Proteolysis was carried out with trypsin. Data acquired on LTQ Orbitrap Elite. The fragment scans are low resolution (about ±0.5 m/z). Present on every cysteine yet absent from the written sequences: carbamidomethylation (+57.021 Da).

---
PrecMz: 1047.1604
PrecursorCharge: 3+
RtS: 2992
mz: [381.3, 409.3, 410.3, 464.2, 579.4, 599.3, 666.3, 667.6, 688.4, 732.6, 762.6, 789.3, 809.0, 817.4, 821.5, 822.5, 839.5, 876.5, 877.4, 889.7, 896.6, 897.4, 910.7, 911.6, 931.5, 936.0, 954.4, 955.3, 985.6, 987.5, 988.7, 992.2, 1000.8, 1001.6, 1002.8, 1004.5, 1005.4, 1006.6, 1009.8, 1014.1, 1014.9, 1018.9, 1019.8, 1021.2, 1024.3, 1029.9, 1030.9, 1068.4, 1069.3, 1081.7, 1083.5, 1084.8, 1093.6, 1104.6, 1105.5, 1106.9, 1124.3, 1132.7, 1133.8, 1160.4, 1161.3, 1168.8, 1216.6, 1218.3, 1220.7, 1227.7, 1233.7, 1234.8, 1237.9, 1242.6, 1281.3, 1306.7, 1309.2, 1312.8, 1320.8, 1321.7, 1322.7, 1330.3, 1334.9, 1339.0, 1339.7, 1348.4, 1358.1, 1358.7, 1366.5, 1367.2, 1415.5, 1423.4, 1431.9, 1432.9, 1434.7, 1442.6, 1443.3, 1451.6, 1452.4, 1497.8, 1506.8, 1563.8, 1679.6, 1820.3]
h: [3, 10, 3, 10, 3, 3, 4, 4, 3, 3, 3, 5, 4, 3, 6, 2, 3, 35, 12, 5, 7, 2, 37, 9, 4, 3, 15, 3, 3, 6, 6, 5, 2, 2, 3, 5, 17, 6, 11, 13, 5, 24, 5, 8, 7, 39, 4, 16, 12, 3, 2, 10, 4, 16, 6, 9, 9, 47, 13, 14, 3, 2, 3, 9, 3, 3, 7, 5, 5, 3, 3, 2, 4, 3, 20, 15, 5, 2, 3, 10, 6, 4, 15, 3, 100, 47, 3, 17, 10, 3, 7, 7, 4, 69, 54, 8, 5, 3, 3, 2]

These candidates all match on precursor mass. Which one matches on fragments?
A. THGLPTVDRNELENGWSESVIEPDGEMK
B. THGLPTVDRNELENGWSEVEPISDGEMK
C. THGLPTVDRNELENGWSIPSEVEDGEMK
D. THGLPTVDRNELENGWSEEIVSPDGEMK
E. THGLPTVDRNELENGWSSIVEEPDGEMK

The answer is B. Matched b and y ion counts: 26 for A, 32 for B, 26 for C, 26 for D and 24 for E.

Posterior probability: 99%
Fragment ions:
b4	409.3
b4 13C	410.3
y4	464.2
y6	666.3
b7-18	688.4
b8	821.5
b8 13C	822.5
y8	876.5
y8 13C	877.4
b16^2	910.7
b17^2	954.4
y9-18	987.5
y9	1005.4
y9 13C	1006.6
b18^2	1018.9
b19^2	1068.4
y10	1104.6
y10 13C	1105.5
b20^2	1132.7
y20^2	1160.4
y11-17	1216.6
b11	1220.7
y11	1233.7
y11 13C	1234.8
b22^2	1237.9
b23^2	1281.3
y12	1320.8
y12 13C	1321.7
b24^2	1339.0
b25-18^2 or y24-17^2	1358.1
y24^2	1366.5
b25^2	1367.2
b26^2	1431.9
y26^2	1451.6
y13	1506.8
y14	1563.8